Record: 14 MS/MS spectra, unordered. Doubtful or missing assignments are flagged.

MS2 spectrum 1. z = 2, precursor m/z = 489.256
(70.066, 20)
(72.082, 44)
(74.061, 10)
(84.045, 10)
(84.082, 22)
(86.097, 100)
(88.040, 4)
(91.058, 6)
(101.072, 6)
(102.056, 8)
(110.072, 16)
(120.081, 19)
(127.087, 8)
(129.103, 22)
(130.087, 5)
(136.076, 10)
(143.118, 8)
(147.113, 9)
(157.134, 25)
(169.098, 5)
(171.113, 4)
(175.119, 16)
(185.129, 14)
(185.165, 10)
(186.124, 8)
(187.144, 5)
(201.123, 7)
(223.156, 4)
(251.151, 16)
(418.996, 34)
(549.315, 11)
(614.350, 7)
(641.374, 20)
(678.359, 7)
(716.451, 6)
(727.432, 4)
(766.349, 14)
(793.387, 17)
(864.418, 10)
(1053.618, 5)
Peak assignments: 175.119 (y1+); 549.315 (y5+); 678.359 (y6+); 793.387 (y7+); 864.418 (y8+); 185.129 (b2+); 157.134 (a2+); 143.118 (internal-VA-CO); 171.113 (internal-VA); 72.082 (immonium V); 84.045 (immonium E-H2O); 86.097 (immonium L/I); 102.056 (immonium E); 120.081 (immonium F)
Rank 1: LAN[Deamidated]EGFVAR
Posterior probability: 0.99
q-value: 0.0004 | Order taken from the database: G5-A8

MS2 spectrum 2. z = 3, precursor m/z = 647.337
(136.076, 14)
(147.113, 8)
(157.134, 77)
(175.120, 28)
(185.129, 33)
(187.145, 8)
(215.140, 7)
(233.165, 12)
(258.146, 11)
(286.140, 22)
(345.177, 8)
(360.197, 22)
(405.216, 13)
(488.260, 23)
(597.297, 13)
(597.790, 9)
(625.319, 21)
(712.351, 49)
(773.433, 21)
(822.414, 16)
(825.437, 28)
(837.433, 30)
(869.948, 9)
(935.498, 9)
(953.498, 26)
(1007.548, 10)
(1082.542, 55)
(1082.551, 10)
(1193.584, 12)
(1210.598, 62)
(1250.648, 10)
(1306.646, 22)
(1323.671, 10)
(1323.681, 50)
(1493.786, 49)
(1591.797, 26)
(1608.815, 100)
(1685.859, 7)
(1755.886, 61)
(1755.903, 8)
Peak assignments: 175.120 (y1+); 360.197 (y3+); 488.260 (y4+); 625.319 (y5+); 712.351 (y6+); 825.437 (y7+); 953.498 (y8+); 1082.542 (y9+); 1210.598 (y10+); 1323.681 (y11+); 1493.786 (y13+); 1608.815 (y14+); 1755.886 (y15+); 185.129 (b2+); 1306.646 (y11-NH3+); 1591.797 (y14-NH3+); 157.134 (a2+); 286.140 (internal-N[Deamidated]GL)
Rank 1: ALFN[Deamidated]GLLQEQLSHQGQR
Posterior probability: 0.90
Order taken from the database: A1-L2, G5-L6, G15-Q16

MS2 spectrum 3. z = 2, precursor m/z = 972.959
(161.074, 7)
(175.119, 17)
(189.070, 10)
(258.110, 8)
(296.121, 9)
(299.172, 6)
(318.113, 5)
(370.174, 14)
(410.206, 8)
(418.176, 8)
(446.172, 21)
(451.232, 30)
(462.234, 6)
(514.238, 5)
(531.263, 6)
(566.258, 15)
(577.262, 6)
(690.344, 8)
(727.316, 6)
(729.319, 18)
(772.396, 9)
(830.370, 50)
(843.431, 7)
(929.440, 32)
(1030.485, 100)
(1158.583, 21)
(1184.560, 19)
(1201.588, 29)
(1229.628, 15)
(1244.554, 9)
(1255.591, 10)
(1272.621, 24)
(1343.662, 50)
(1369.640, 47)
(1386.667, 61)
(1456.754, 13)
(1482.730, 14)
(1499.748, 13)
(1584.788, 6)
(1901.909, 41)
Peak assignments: 175.119 (y1+); 451.232 (y3+); 566.258 (y4+); 729.319 (y5+); 830.370 (y6+); 929.440 (y7+); 1030.485 (y8+); 1201.588 (y9+); 1272.621 (y10+); 1386.667 (y11+); 1499.748 (y12+); 189.070 (b2+); 318.113 (b3+); 446.172 (b5+); 1184.560 (y9-NH3+); 1255.591 (y10-NH3+); 1369.640 (y11-NH3+); 1482.730 (y12-NH3+); 727.316 (b8-NH3+); 161.074 (a2+); 418.176 (a5+); 258.110 (internal-EGA); 299.172 (internal-AIN)
Rank 1: GMEGAINAK[Carbamyl]TVTYDFER
Posterior probability: 0.90
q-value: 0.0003 | Order taken from the database: G1-M2, G4-A5, F15-E16

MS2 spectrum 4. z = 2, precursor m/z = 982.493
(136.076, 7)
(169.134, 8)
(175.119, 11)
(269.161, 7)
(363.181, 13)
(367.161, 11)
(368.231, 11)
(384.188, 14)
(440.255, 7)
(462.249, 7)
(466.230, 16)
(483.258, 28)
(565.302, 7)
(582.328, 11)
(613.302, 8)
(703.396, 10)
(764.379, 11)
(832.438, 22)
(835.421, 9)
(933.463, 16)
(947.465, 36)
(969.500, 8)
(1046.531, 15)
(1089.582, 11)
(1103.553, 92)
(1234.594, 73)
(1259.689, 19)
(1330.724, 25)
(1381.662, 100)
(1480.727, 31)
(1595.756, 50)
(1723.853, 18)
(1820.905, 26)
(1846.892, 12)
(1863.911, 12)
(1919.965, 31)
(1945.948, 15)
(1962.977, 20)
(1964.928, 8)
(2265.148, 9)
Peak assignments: 832.438 (y8+); 1089.582 (y11+); 1259.689 (y13+); 1330.724 (y14+)
Rank 1: TMAC[Carbamidomethyl]GIAGLSVAADSLSAIK[Formyl]
Posterior probability: 0.20
Other candidates: TMAC[Carbamidomethyl]GIAGLSVAADSLS[Formyl]AIK (0.10); TMAC[Carbamidomethyl]GIAGLSVAADS[Formyl]LSAIK (0.10)
The fragments leave the site open.

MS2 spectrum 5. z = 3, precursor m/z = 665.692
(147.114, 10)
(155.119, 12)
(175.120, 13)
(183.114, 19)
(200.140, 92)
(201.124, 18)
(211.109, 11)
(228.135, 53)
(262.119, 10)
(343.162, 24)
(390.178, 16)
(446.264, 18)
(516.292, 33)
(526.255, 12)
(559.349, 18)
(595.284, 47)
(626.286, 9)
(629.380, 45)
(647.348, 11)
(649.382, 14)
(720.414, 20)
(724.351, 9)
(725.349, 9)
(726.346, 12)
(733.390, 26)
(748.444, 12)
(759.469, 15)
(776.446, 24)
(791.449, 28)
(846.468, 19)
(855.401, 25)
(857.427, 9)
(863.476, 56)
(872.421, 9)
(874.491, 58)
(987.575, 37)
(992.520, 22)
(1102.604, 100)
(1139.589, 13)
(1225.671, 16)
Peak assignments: 147.114 (y1+); 649.382 (y5+); 720.414 (y6+); 791.449 (y7+); 262.119 (b2+); 390.178 (b3+); 200.140 (y2-H2O+); 201.124 (y2-NH3+); 987.575 (y9-H2O+)
Rank 1: FNQIGSLTETLAAIK[Carbamyl]M[Oxidation]AK
Posterior probability: 0.30
Other candidates: FNQIGSLTETLAAIKM[Oxidation]AK[Carbamyl] (0.10)
The fragments leave the site open.

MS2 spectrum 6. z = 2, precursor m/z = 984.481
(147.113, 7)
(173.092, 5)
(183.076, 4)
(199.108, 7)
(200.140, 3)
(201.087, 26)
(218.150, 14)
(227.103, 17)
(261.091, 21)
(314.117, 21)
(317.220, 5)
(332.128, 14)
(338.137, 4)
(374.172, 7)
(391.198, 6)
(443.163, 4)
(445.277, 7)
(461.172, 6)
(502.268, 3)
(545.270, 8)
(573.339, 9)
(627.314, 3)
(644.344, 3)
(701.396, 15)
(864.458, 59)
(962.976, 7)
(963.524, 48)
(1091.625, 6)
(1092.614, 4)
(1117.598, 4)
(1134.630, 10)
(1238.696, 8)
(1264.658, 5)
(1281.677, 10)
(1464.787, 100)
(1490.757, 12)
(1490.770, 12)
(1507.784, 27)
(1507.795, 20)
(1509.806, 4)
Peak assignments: 147.113 (y1+); 218.150 (y2+); 317.220 (y3+); 445.277 (y4+); 573.339 (y5+); 701.396 (y6+); 864.458 (y7+); 963.524 (y8+); 1134.630 (y9+); 1507.795 (y12+); 201.087 (b2+); 332.128 (b3+); 461.172 (b4+); 200.140 (y2-H2O+); 1117.598 (y9-NH3+); 1490.770 (y12-NH3+); 183.076 (b2-H2O+); 314.117 (b3-H2O+); 443.163 (b4-H2O+); 173.092 (a2+); 199.108 (internal-EP-CO); 227.103 (internal-EP); 261.091 (internal-ME); 374.172 (internal-PEF); 391.198 (internal-VYQ); 545.270 (internal-PEFK[Carbamyl]); 644.344 (internal-PEFK[Carbamyl]V)
Rank 1: EAMEPEFK[Carbamyl]VYQQQVAK
Posterior probability: 0.90
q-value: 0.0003 | Order taken from the database: E1-A2, P5-F7

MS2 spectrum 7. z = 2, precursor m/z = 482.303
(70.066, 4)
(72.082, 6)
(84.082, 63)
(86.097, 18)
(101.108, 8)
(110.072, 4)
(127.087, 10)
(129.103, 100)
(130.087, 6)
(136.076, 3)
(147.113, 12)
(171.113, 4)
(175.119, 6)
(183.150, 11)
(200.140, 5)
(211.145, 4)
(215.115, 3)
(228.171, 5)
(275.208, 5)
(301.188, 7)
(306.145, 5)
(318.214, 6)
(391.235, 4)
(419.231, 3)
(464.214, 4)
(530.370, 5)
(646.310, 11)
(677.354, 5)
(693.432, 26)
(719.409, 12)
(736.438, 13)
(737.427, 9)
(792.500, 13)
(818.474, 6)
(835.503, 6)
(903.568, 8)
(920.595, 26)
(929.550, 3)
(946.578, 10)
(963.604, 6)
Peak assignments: 147.113 (y1+); 318.214 (y2+); 736.438 (y6+); 835.503 (y7+); 228.171 (b2+); 391.235 (b3+); 129.103 (y1-H2O+); 130.087 (y1-NH3+); 301.188 (y2-NH3+); 719.409 (y6-NH3+); 818.474 (y7-NH3+); 211.145 (b2-NH3+); 101.108 (a1+); 963.604 (precursor+); 306.145 (internal-YAA); 419.231 (internal-YAAL); 72.082 (immonium V); 84.082 (immonium K-NH3); 86.097 (immonium L/I); 136.076 (immonium Y)
Rank 1: KVYAALK[Carbamyl]K
Posterior probability: 0.90
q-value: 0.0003 | Order taken from the database: A4-L6

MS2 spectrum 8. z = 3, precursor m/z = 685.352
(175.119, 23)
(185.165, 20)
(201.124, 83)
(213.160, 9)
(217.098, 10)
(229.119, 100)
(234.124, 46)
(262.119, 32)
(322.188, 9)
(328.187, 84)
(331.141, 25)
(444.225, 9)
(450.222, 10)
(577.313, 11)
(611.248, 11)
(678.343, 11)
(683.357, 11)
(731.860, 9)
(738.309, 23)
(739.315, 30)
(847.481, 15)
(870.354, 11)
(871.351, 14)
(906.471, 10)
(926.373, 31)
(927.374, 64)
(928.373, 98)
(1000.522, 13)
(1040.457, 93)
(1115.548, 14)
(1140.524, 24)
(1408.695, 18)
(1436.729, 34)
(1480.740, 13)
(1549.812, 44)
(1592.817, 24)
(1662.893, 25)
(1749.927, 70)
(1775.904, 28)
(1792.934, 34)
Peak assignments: -
Rank 1: no reliable match

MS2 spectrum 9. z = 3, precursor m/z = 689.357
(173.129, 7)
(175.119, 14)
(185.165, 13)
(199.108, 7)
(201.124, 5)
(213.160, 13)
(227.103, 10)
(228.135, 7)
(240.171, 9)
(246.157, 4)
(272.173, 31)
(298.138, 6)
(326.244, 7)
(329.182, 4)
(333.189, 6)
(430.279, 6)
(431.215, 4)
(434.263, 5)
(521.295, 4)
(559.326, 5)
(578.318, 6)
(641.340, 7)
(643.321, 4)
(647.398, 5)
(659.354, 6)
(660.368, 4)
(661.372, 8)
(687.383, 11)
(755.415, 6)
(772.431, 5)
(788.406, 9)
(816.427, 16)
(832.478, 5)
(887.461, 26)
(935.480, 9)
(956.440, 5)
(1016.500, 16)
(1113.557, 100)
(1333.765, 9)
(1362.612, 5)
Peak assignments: 175.119 (y1+); 246.157 (y2+); 430.279 (y4+); 559.326 (y5+); 687.383 (y6+); 816.427 (y7+); 887.461 (y8+); 1016.500 (y9+); 1113.557 (y10+); 788.406 (y14++); 659.354 (b6-H2O+); 772.431 (b7-H2O+); 173.129 (internal-SL-CO); 199.108 (internal-PE-CO); 201.124 (internal-SL); 227.103 (internal-PE); 298.138 (internal-PEA)
Rank 1: K[Carbamyl]ATFVSLYPEAEQEAIAR
Posterior probability: 0.80
Other candidates: [Carbamyl]-KATFVSLYPEAEQEAIAR (0.10)
The fragments leave the site open.

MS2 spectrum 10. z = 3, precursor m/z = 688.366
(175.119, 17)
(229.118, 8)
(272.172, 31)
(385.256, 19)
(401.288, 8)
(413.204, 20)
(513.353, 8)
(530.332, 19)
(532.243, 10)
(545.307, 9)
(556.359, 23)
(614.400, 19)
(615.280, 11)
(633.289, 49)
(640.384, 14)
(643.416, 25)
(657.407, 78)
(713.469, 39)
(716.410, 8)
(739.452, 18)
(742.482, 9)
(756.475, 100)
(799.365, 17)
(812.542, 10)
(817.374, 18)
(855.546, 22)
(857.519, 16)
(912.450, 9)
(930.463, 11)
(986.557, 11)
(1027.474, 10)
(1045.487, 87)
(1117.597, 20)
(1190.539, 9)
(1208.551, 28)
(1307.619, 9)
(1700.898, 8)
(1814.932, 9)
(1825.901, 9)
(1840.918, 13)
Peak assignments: 175.119 (y1+); 272.172 (y2+); 385.256 (y3+); 556.359 (y4+); 657.407 (y5+); 756.475 (y6+); 855.546 (y7+); 633.289 (b6+); 817.374 (b8+); 930.463 (b9+); 1045.487 (b10+); 1208.551 (b11+); 1307.619 (b12+); 640.384 (y5-NH3+); 739.452 (y6-NH3+); 615.280 (b6-H2O+); 799.365 (b8-H2O+); 912.450 (b9-H2O+); 1027.474 (b10-H2O+); 1190.539 (b11-H2O+); 229.118 (internal-ID); 413.204 (internal-PSID); 532.243 (internal-PASFE)
Rank 1: TPASFEPSIDYVVTK[Carbamyl]IPR
Posterior probability: 0.90
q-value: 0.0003 | Order taken from the database: T1-E6, P7-S8

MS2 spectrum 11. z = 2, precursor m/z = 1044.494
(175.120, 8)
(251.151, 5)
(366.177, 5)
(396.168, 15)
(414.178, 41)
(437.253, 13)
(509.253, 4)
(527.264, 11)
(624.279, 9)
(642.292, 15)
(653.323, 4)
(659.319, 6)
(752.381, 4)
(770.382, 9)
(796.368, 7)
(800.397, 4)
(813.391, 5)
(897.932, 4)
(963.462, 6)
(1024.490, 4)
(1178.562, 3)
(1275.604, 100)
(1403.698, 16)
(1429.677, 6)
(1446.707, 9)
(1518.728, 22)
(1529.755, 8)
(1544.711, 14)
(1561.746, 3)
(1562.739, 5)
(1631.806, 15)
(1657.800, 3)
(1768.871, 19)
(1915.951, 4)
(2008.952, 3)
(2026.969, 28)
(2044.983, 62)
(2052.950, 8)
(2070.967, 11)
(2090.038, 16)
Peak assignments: 175.120 (y1+); 437.253 (y3+); 653.323 (y5+); 800.397 (y6+); 963.462 (y7+); 1178.562 (y9+); 1275.604 (y10+); 1446.707 (y11+); 1561.746 (y12+); 414.178 (b3+); 527.264 (b4+); 642.292 (b5+); 813.391 (b6+); 1429.677 (y11-NH3+); 1544.711 (y12-NH3+); 1657.800 (y13-NH3+); 897.932 (y14-NH3++); 396.168 (b3-H2O+); 509.253 (b4-H2O+); 624.279 (b5-H2O+); 796.368 (b6-NH3+); 251.151 (internal-HL); 366.177 (internal-HLD); 1562.739 (y12+ iso1)
Rank 1: EFHLDK[Carbamyl]PSQYFTDYVR
Posterior probability: 0.90
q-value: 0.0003 | Order taken from the database: E1-H3, S8-Q9, T12-D13, Y14-V15

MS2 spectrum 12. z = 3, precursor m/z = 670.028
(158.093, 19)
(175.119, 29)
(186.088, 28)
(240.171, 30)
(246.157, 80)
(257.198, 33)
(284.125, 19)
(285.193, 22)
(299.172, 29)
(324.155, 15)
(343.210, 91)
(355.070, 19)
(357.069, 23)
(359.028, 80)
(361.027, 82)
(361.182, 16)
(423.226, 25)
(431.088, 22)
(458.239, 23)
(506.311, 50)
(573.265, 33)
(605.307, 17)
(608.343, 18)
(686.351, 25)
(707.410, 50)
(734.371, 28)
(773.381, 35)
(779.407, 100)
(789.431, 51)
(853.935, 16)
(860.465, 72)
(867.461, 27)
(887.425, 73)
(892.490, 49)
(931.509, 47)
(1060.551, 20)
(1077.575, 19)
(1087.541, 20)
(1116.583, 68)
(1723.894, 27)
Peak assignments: 175.119 (y1+); 246.157 (y2+); 343.210 (y3+); 458.239 (y4+); 573.265 (y5+); 686.351 (y6+); 773.381 (y7+); 887.425 (y8+); 1087.541 (y10+); 1723.894 (y16+); 285.193 (b2+); 608.343 (b5+); 707.410 (b6+); 158.093 (y1-NH3+); 853.935 (y16-NH3++); 257.198 (a2+); 284.125 (internal-DPA); 324.155 (internal-PPE); 423.226 (internal-PPEV)
Rank 1: K[Carbamyl]IPPEVLTSLNSIDDPAR
Posterior probability: 0.70
Other candidates: [Carbamyl]-KIPPEVLTSLNSIDDPAR (0.20)
The fragments leave the site open.

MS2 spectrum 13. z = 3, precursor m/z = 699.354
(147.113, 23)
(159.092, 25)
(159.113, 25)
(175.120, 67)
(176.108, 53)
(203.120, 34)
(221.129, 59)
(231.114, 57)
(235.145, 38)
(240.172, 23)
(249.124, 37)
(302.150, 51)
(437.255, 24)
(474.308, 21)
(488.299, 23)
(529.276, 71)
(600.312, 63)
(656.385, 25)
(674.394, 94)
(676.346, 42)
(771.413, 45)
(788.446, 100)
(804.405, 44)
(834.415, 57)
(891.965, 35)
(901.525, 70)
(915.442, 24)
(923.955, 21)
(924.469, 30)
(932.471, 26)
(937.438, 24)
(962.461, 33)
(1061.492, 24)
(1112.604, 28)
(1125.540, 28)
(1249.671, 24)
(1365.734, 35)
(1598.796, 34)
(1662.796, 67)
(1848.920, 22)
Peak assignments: 175.120 (y1+); 474.308 (y4+); 674.394 (y6+); 901.525 (y8+); 1662.796 (y14+); 923.955 (y16++); 249.124 (b2+); 656.385 (y6-H2O+); 1112.604 (y10-CH4SO+); 1249.671 (y11-CH4SO+); 1598.796 (y14-CH4SO+); 891.965 (y16-CH4SO++); 915.442 (y16-NH3++); 231.114 (b2-H2O+); 302.150 (b3-H2O+); 221.129 (a2+)
Rank 1: FTALFDSHQM[Oxidation]NIAELVSR via the M+1 peak
Posterior probability: 0.65

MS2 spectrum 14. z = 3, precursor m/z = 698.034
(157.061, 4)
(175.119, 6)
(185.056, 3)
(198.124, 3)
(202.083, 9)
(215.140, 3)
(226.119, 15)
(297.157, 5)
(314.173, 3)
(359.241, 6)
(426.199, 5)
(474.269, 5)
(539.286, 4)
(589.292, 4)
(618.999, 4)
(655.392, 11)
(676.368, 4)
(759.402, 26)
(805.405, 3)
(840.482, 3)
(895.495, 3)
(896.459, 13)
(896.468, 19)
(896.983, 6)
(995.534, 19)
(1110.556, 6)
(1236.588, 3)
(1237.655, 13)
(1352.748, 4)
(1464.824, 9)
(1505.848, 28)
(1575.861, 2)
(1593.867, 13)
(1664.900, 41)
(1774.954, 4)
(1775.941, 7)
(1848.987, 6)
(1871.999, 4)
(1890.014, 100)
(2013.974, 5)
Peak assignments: 175.119 (y1+); 359.241 (y3+); 474.269 (y4+); 589.292 (y5+); 759.402 (y7+); 896.459 (y8+); 995.534 (y9+); 1110.556 (y10+); 676.368 (y12++); 1464.824 (y13+); 1593.867 (y14+); 1664.900 (y15+); 896.983 (y16++); 1890.014 (y17+); 202.083 (b2+); 1575.861 (y14-H2O+); 1774.954 (y16-H2O+); 1775.941 (y16-NH3+); 1871.999 (y17-H2O+); 185.056 (b2-NH3+); 198.124 (internal-PQ-CO); 226.119 (internal-PQ); 297.157 (internal-PQA); 314.173 (internal-AEL); 426.199 (internal-PQAE); 539.286 (internal-PQAEL)
Rank 1: SNPQAELIKDVHGIDDALR via the M+1 peak
Posterior probability: 0.99
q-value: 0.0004 | Order taken from the database: S1-N2, I8-K9, G13-I14, A17-L18

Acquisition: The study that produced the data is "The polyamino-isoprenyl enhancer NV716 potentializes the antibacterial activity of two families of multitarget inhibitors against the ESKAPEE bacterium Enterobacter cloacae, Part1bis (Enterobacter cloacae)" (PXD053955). Sample from Enterobacter cloacae. Proteins were proteolysed with trypsin. MS instrument: Q Exactive Plus. Fragment m/z values are singly charged equivalents where a charge could be assigned, and as recorded otherwise.